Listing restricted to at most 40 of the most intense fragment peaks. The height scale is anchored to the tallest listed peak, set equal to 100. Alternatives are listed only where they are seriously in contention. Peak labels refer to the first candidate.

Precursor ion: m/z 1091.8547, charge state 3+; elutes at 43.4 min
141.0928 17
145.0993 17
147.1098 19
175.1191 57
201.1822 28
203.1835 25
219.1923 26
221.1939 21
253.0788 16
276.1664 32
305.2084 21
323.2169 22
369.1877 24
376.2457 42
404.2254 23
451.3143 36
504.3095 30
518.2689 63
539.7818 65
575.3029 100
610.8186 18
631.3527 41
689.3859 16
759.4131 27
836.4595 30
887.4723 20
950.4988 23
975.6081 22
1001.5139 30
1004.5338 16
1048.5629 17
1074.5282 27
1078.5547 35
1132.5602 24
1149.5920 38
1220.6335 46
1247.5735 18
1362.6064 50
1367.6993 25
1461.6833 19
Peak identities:
m/z 518.2689: y4+
m/z 175.1191: y1+
m/z 1362.6064: y11+
m/z 1220.6335: b9+
m/z 376.2457: b1+
m/z 631.3527: y5+
m/z 1149.5920: b8+
m/z 1078.5547: b7+
m/z 276.1664: y2+
m/z 504.3095: b2+
m/z 836.4595: b5+
m/z 1001.5139: y8+
m/z 759.4131: y6+
m/z 1367.6993: b10+
m/z 1132.5602: y9+
m/z 404.2254: y3+
m/z 950.4988: b6+
m/z 887.4723: y7+
m/z 1461.6833: y12+
m/z 1247.5735: y10+
m/z 689.3859: b4+
What it could be:
1. (itraq8)-AQQGFNQAAFTSEQVDDMNQQLNQTR: 0.99
Modified residues: an iTRAQ 8-plex tag on the N-terminus | Intensity explained: 56% | Bond coverage: 21 of 25 | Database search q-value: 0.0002

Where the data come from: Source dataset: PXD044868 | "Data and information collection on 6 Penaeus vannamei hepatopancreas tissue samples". Taxon: Penaeus vannamei. The sample: material: hepatopancreas; treatment: white spot syndrome virus infection; time: 12 h post infection. The proteins were cleaved with trypsin. The peptides were measured on Q Exactive HF.